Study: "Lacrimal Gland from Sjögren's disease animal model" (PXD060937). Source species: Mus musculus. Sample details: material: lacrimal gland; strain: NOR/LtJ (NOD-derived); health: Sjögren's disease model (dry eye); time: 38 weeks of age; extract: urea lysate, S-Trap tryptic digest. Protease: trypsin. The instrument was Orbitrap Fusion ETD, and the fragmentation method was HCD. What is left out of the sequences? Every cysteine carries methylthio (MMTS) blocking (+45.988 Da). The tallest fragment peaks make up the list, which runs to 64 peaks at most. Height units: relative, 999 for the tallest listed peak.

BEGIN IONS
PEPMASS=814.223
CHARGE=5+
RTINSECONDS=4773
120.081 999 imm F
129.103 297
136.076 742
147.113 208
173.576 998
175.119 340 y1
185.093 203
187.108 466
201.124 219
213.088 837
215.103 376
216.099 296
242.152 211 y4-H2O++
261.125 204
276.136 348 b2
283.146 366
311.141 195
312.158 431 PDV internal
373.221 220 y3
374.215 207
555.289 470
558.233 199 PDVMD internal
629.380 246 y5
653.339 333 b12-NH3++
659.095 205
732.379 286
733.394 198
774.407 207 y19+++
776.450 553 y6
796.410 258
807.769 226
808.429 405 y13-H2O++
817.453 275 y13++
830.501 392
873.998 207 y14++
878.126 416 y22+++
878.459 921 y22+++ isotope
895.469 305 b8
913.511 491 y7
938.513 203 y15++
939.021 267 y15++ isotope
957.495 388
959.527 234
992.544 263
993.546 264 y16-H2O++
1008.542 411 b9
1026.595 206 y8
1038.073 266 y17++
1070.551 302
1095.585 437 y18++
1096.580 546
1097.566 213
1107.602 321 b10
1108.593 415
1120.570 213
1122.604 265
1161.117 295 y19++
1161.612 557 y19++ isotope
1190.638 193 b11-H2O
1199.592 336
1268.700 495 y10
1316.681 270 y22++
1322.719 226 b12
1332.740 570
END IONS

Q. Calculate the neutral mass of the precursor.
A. Multiplying (m/z − 1.00728) by 5 gives a neutral mass of 4066.079 Da.

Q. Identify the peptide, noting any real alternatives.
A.
1. FQQAPHSVLVTNIPDVMDAQELHDILEIHFQKPTR, 99%

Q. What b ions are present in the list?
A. b2, b8, b9, b10 and b12.

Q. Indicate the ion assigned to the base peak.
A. m/z 120.081 is labelled imm F, which refers to the immonium ion of phenylalanine.

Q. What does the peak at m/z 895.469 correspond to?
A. Ion: b8. m/z: 895.469. Corresponds to the first 8 residues (FQQAPHSV), charge 1+.

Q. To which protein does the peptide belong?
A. Interferon-induced 35 kDa protein homolog (Ifi35, Q9D8C4), residues 226 to 260.